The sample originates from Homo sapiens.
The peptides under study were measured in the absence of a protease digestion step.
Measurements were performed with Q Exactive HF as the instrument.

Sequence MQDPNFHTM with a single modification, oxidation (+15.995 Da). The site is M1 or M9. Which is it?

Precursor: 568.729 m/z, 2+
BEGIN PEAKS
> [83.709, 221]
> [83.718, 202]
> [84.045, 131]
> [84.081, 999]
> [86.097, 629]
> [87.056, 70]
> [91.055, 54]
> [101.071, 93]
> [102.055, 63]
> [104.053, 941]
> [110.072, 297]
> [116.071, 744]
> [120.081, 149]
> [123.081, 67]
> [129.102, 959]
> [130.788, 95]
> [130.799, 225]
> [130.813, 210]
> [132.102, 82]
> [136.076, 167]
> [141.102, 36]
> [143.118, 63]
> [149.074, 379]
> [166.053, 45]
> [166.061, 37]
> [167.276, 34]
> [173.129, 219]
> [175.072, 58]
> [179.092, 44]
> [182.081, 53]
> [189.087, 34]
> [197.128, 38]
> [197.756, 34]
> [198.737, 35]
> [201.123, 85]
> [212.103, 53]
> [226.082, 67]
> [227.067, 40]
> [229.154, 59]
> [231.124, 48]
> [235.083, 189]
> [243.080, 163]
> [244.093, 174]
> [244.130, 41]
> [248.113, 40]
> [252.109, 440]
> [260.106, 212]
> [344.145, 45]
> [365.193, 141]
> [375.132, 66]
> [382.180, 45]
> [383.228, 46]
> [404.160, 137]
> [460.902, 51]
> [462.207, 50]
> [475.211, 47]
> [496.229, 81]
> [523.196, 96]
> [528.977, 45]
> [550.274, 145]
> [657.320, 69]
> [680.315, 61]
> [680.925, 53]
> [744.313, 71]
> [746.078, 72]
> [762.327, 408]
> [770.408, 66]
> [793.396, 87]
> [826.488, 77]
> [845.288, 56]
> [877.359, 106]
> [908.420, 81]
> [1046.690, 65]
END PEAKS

M9 is the site: MQDPNFHTM[+15.9949]. Supporting ion data: b2 at 260.106, y3 at 404.160 and y6 at 762.327. Fit: M9, not M1.

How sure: 95%
Assigned peaks: 166.053 -> y1, 404.160 -> y3, 762.327 -> y6, 877.359 -> y7, 260.106 -> b2, 375.132 -> b3, 102.055 -> y1-64, 744.313 -> y6-18, 243.080 -> b2-17, 496.229 -> internal PNFH, 84.045 -> immonium Q-17, 87.056 -> immonium N, 101.071 -> immonium Q, 104.053 -> immonium M, 110.072 -> immonium H, 120.081 -> immonium F